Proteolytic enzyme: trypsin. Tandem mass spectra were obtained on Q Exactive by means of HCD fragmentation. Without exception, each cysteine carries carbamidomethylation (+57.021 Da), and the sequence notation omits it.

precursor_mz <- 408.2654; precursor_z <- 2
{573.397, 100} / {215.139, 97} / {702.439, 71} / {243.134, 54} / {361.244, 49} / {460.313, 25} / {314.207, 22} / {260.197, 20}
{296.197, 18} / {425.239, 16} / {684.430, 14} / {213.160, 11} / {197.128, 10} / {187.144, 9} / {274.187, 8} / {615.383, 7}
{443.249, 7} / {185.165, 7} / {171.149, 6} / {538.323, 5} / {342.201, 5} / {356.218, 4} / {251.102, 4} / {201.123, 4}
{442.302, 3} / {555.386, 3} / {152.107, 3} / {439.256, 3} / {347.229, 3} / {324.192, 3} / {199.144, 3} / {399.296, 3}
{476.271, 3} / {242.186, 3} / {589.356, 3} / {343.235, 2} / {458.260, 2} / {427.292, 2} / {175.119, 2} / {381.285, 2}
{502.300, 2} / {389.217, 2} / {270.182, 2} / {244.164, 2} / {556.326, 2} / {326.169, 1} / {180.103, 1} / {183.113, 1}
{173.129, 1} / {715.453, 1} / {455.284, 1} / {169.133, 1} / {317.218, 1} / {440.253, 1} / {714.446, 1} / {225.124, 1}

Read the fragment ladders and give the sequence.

The precursor appears at m/z 408.2654 with charge 2+; its neutral mass is 814.516 Da.

y ladder (C-terminus first), start = water + proton (19.018):
y2 260.197: +241.179 = perhaps K + L/I (order unknown)
y3 361.244: +101.047 = T
y4 460.313: +99.069 = V
y5 573.397: +113.084 = L/I
y6 702.439: +129.042 = E
What remains between the final y ion and the whole peptide (MH+)? 113.08 = L/I

b-ion series, N-terminus onward, starting at 1.007 (a proton):
b2 243.134: +242.127 = perhaps E + L/I, or K + N (order unknown)
b3 356.218: +113.084 = L/I
b4 455.284: +99.066 = V
MH+ - H2O - last b ion: 342.23 = a gap, left open

Putting the steps together: LELVT(241.179 Da). This is not a full sequence. L = Leu or Ile.

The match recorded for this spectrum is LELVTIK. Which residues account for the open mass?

- IK: calculated 241.179, observed 241.179
The whole peptide comes to 814.516 Da, against 814.516 measured.

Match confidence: 0.99
Identified fragments: int VT-CO 173.129, int VT-H2O 183.113, int LV-CO 185.165, int VT 201.123, int LV 213.160, a2 215.139, b2-H2O 225.124, y2-H2O 242.186, b2 243.134, y2 260.197, int LVT-H2O 296.197, int LVT 314.207, int ELV-H2O 324.192, int ELV 342.201, y3-H2O 343.235, b3 356.218, y3 361.244, a4 427.292, y4-H2O 442.302, int ELVT 443.249, b4 455.284, y4 460.313, b5-H2O 538.323, y5-H2O 555.386, y5 573.397, y6-H2O 684.430, y6 702.439
Probably co-isolated: VVLLDVR, 2+, precursor 407.26. Ions: y1 175.119, b2 199.144, y2 274.187, y3 389.217, y4 502.300, y5 615.383, y6 714.446